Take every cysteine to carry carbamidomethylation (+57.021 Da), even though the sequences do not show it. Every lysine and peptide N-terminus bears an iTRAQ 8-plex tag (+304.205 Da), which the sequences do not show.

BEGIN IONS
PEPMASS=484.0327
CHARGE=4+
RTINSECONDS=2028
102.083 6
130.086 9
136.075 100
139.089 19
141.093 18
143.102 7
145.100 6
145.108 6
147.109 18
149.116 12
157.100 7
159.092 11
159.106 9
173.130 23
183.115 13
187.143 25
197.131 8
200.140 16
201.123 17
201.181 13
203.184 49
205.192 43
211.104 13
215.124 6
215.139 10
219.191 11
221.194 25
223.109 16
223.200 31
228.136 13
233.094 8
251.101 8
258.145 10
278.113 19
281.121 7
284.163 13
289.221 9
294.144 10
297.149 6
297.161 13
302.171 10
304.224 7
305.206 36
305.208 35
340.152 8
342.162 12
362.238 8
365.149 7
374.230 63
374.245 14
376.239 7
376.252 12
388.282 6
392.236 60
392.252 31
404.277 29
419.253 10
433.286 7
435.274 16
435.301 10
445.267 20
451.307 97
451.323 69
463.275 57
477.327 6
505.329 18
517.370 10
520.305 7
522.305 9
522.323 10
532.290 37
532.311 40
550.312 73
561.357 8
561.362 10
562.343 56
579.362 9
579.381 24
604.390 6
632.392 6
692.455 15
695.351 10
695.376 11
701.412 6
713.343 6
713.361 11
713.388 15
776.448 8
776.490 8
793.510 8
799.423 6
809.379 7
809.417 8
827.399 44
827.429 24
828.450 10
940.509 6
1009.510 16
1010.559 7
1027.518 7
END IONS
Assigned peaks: imm(Y) at 136.075 | internal-SLT-H2O at 284.163 | internal-SLT at 302.171 | internal-SYN at 365.149 | b1 at 392.252 | b2-H2O at 445.267 | y1 at 451.323 | b2 at 463.275 | a3 at 522.323 | b3-H2O at 532.311 | b3 at 550.312 | y2-NH3 at 562.343 | y2 at 579.381 | y3 at 692.455 | b4-H2O at 695.376 | b4 at 713.388 | y4-NH3 at 776.490 | y4 at 793.510 | a5 at 799.423 | b5-H2O at 809.417 | b5 at 827.429 | b6 at 940.509 | b7-H2O at 1009.510 | b7 at 1027.518
Putative peptide: SASYNLSLTLQK
Reliability: 99%
Lower-ranked matches: none found
PTMs: only the fixed ones
Backbone bonds with an ion: 11 of 11
Protein: LIM domain binding 3 (LDB3, A0ABI7WLY9)
Residues whose order the peaks leave open: none

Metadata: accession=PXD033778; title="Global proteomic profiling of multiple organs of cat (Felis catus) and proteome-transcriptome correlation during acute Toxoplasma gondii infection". Species of origin: Felis catus. The sample: time: 7 days post-infection. Digestion was done with trypsin. Data acquired on TripleTOF 5600.